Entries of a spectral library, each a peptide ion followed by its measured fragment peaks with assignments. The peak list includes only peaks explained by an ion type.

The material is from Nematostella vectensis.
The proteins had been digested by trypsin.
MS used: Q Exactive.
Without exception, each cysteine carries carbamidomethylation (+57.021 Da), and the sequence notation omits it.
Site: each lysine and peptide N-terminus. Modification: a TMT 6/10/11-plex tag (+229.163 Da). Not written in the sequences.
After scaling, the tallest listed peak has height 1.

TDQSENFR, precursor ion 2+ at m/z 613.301
102.055   0.13 <imm(E)>
112.087   0.21 <imm(R-NH3)>
120.081   0.58 <imm(F)>
158.092   0.34 <y1-NH3>
175.118   1.00 <y1>
230.169   0.84 <cleaved tag>
303.221   0.13 <a1>
305.160   0.18 <y2-NH3>
322.186   0.11 <y2>
331.217   0.19 <b1>
419.203   0.17 <y3-NH3>
436.229   0.39 <y3>
446.243   0.80 <b2>
574.302   0.31 <b3>
643.321   0.11 <b4-H2O>
652.302   0.09 <y5>
661.334   0.31 <b4>
763.333   0.13 <y6-NH3>
780.361   0.69 <y6>
790.375   0.45 <b5>
876.420   0.14 <a6>
895.387   0.23 <y7>
904.418   0.50 <b6>
1023.485   0.10 <a7>
1051.477   0.14 <b7>
Reliability: 99%

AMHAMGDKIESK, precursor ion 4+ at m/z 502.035
104.053   0.08 <imm(M)>
110.071   1.00 <imm(H)>
230.169   0.29 <cleaved tag>
273.211   0.02 <a1>
301.206   0.19 <b1>
376.274   0.06 <y1>
404.251   0.07 <a2>
432.246   0.67 <b2>
463.306   0.17 <y2>
530.312   0.05 <int(GDK)>
541.309   0.47 <a3>
569.304   0.99 <b3>
574.338   0.03 <y3-H2O>
592.348   0.14 <y3>
612.346   0.06 <a4>
640.341   0.26 <b4>
661.351   0.04 <int(MGDK)>
705.431   0.06 <y4>
943.429   0.07 <b7>
1062.687   0.22 <y5>
1177.714   0.06 <y6>
1234.734   0.39 <y7>
1365.774   0.34 <y8>
1436.811   0.18 <y9>
Reliability: 99%